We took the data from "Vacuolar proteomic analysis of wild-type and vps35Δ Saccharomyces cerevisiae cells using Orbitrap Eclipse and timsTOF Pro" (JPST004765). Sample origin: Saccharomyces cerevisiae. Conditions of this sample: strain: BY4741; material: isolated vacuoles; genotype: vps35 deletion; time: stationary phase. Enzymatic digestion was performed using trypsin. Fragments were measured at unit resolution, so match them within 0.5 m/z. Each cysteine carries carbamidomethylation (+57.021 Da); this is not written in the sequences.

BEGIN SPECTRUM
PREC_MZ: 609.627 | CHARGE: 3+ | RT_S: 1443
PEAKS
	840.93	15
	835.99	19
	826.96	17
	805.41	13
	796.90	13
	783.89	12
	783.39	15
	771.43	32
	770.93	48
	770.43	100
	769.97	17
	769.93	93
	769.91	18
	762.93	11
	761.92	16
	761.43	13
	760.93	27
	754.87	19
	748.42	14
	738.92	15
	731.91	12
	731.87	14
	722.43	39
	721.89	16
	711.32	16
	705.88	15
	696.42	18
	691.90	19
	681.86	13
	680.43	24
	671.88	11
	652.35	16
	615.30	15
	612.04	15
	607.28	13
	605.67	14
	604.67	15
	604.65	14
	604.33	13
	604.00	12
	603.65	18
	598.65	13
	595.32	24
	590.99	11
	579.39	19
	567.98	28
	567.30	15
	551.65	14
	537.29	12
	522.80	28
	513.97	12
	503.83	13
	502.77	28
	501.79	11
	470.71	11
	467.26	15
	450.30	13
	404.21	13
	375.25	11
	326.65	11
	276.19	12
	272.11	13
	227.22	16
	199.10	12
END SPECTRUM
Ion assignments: 272.11 -> b3-NH3+; 404.21 -> b4+; 467.26 -> b9++; 595.32 -> y5+; 652.35 -> y6+; 769.93 -> y14++; 826.96 -> y15++; 840.93 -> b16++
Leading candidate: SSNDSQNSLKNGDPHVK, 98%
Molecular formula: C73H119N25O30 | Calculated monoisotopic mass: 1825.8555 Da | Explained intensity: 17% | Cleavages seen: 7 of 16 | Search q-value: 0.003 | Organism: Saccharomyces cerevisiae | Order not shown by the fragments: S5-L9, K10-N11, D13-V16